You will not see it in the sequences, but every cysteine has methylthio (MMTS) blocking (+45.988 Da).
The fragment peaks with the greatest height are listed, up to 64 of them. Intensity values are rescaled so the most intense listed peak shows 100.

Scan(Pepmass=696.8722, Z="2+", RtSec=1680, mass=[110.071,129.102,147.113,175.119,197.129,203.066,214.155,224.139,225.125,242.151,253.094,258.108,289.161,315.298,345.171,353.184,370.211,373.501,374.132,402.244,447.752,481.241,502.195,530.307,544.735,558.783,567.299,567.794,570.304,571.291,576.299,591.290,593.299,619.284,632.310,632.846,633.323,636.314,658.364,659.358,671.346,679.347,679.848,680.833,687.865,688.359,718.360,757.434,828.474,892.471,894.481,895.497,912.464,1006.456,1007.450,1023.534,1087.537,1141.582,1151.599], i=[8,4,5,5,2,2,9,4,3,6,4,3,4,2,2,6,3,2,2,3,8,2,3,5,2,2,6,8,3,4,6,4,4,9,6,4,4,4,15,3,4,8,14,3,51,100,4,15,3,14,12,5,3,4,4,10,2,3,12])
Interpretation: QLQEHVQQLNR
Confidence in the match: 99%
Modified residues: none
Formula: C58H97N21O19
Calculated monoisotopic mass: 1391.7270 Da
Share of listed intensity explained: 72%
Bond coverage: 10 of 10
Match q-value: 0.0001
Taxon: Rattus norvegicus
Precursor neutral mass: 1391.730 Da
Fragment matches: immonium H = 110.071, y1 = 175.119, a2 = 214.155, b2-18 = 224.139, b2-17 = 225.125, b2 = 242.151, internal-QE = 258.108, y2 = 289.161, b3-17 = 353.184, b3 = 370.211, y3 = 402.244, y7^2 = 447.752, b4-18 = 481.241, y4 = 530.307, y9-18^2 = 567.299, y9-17^2 = 567.794, y9^2 = 576.299, b5-17 = 619.284, y10^2 = 632.846, b5 = 636.314, y5 = 658.364, p-18^2 = 687.865, p-17^2 = 688.359, b6-17 = 718.360, y6 = 757.434, y7 = 894.481, y8 = 1023.534, b9-17 = 1087.537, y9 = 1151.599

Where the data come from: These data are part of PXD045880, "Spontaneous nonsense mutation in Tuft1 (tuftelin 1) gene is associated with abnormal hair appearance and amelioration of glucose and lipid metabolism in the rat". The sample is from Rattus norvegicus. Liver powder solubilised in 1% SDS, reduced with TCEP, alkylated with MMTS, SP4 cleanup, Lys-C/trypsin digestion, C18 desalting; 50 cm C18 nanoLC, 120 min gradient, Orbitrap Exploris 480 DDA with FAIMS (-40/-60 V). Recorded for this sample: strain: BXH6 recombinant inbred; material: liver; genotype: Tuft1 nonsense mutant. The proteins underwent trypsin digestion. Fragmentation: HCD; instrument: Orbitrap Exploris 480.